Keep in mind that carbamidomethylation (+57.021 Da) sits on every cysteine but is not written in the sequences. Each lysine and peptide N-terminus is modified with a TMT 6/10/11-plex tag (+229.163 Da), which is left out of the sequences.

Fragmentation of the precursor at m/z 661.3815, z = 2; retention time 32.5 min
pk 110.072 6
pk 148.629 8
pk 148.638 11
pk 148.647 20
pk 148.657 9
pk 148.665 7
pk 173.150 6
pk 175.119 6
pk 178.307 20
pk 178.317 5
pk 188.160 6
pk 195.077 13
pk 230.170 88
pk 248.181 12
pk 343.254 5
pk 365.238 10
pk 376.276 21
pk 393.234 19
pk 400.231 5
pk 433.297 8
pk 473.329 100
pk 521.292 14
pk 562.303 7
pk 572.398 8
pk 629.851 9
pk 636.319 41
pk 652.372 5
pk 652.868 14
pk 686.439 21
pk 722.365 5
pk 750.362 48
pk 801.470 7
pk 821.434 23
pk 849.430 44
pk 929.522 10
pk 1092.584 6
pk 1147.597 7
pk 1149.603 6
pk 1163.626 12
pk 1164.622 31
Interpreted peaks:
376.276  y1+
473.329  y2+
572.398  y3+
686.439  y4+
801.470  y5+
929.522  y6+
393.234  b1+
521.292  b2+
636.319  b3+
750.362  b4+
849.430  b5+
365.238  a1+
722.365  a4+
821.434  a5+
652.372  precursor-H2O++
652.868  precursor-NH3++
230.170  intact tag
Candidate: YQDNVPK - confident, 99%
Calculated mass: 1320.7443 Da; Intensity explained: 68%; Cleavages seen: 6 of 6; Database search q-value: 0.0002; Residues whose order the peaks leave open: none

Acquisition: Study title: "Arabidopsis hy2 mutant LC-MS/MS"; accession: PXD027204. The sample under study is from Arabidopsis thaliana. Digestion: trypsin. The instrument in this experiment was Orbitrap Fusion Lumos; ions were fragmented by HCD.